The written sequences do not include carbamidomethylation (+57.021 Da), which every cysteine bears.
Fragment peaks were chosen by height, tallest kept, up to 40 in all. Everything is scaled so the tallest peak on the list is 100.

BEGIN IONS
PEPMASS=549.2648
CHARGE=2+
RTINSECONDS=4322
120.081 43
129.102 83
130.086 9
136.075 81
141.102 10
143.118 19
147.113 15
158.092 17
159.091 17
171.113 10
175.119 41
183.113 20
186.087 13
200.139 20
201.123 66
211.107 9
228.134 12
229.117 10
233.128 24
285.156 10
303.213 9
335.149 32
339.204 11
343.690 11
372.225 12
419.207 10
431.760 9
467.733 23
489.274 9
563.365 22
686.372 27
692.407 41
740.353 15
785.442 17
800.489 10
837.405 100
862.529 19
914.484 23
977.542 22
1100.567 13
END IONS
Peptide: YPPTFWMR (99%)
Explained intensity: 38%; Backbone bonds with an ion: 4 of 7; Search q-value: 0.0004; Source protein: Lipid A core-O-antigen ligase-like enyme (Ferpe_0250, H9UA53); Location: 964-971; Species: Fervidobacterium pennivorans
Explained peaks:
120.081: imm. F
136.075: imm. Y
158.092: y1-NH3
159.091: imm. W
175.119: y1
233.128: a2
419.207: y6^2+
467.733: y7^2+
740.353: y5
837.405: y6

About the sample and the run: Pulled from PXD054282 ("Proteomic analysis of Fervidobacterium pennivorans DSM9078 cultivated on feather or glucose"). The origin of the sample is Fervidobacterium pennivorans DSM 9078. Conditions of this sample: strain: DSM 9078; genome: CP003260. Digestion of the proteins employed trypsin. Recorded on Orbitrap Exploris 480.